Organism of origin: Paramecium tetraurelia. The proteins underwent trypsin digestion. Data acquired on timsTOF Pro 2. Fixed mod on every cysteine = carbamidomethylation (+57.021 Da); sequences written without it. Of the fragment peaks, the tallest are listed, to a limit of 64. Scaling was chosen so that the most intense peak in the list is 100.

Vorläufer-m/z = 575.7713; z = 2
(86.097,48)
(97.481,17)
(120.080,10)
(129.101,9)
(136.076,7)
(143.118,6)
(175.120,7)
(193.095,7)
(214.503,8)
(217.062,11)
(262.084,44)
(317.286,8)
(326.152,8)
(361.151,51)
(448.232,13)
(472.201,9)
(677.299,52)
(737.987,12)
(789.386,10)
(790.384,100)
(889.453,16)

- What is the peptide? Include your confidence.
  M[+15.9949]NVLNDCLR (prob. 99%)

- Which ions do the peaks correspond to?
  175.120 = y1, 448.232 = y3, 677.299 = y5, 790.384 = y6, 889.453 = y7, 262.084 = b2, 361.151 = b3, 86.097 = immonium L/I

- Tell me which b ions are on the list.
  b2 and b3.